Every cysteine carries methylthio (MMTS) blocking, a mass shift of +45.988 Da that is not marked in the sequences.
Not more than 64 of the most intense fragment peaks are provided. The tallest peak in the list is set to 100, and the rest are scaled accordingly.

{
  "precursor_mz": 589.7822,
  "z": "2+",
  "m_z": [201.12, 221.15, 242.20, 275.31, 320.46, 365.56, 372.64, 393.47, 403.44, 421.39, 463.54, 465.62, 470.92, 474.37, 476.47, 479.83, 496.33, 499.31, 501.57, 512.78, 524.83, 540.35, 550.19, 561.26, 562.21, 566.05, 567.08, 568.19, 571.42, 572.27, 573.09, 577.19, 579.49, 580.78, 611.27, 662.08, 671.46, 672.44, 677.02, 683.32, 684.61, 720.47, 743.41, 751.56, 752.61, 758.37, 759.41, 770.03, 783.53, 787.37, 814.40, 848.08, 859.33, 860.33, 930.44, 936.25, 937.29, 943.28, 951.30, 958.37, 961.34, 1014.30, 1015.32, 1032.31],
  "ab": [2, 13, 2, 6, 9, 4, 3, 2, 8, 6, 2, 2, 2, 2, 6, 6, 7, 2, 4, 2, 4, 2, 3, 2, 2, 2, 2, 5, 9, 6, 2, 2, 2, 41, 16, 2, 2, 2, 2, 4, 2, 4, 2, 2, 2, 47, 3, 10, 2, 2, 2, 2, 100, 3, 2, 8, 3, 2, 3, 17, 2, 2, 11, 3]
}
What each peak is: {"y4": 496.33, "y5 +D": 611.27, "y6 +F": 758.37, "y7 +T": 859.33, "y8 +V": 958.37, "y8^2": 479.83, "y9 +G": 1015.32, "b2 +YG": 221.15, "b3 +V": 320.46, "b5 +TF": 568.19, "b6 +D": 683.32, "b7 +M": 814.40, "b8 +F": 961.34, "b9 +A": 1032.31, "b4-H2O": 403.44, "b5-H2O": 550.19, "b9-H2O": 1014.30, "precursor-H2O^2": 580.78, "y6 13C": 759.41, "y7 13C": 860.33}
Sequences that fit:
- YGVTFDMFAK - confident, 99%
Mods: none
Molecular formula: C56H79N11O15S
Explained intensity: 69%
Backbone bonds with an ion: 9 of 9
Precursor neutral mass: 1177.550 Da
Residues whose order the peaks leave open: none

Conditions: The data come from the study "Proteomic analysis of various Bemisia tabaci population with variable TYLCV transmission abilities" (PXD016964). The sample originates from Bemisia tabaci. Experimental condition: material: whole adult insects; medium: cotton seedlings. Proteins were proteolysed with trypsin. The mass spectrometer was LTQ Orbitrap Velos. Fragment masses are of low resolution, good to about 0.5 m/z.